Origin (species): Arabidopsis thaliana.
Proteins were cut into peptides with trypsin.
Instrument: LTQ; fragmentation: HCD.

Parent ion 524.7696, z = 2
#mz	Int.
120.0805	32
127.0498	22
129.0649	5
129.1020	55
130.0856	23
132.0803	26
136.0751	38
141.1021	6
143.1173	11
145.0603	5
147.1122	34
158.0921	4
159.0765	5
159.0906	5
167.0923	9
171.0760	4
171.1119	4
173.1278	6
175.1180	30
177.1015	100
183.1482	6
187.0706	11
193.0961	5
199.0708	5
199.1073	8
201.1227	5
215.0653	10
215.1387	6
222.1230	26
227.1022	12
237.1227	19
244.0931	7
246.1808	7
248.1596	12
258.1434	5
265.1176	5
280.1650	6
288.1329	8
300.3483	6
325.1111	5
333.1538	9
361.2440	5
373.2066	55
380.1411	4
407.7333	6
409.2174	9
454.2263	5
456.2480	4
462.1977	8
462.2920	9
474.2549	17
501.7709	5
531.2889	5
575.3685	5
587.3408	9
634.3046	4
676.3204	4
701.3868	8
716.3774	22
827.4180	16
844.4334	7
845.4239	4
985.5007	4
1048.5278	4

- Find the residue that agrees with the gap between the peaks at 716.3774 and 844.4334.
  Observed difference: 128.0560. Matching residue: glutamine (Q). Residue mass: 128.0586.

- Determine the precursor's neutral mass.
  Take the m/z, subtract 1.00728, multiply what remains by 2, and you get 1047.525 Da.

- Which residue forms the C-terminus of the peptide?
  Lysine (K)

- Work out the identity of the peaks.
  {"immonium F": 120.0805, "y(1)-H2O": 129.1020, "y(1)-NH3": 130.0856, "y(1)": 147.1122, "internal TP-CO": 171.1119, "a(1)": 177.1015, "internal TP": 199.1073, "internal LT": 215.1387, "internal PE": 227.1022, "y(2)-H2O": 258.1434, "b(2)": 333.1538, "y(3)": 373.2066, "y(4)-H2O": 456.2480, "b(3)": 462.1977, "y(4)": 474.2549, "y(5)": 587.3408, "b(5)": 676.3204, "y(6)": 716.3774, "y(7)-NH3": 827.4180, "y(7)": 844.4334, "prec": 1048.5278}

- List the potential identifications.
  (cam)-FQELTPEK
How sure: fairly confident

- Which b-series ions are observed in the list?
  b2, b3 and b5.

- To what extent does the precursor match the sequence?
  That is an error of +0.9 ppm, since the calculated m/z is 524.7691.

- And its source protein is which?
  T-complex protein 1 subunit epsilon (CCT5, O04450), residues 341 to 348 (not unique: other genes encoding it, 1).

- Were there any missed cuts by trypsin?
  No missed cleavages.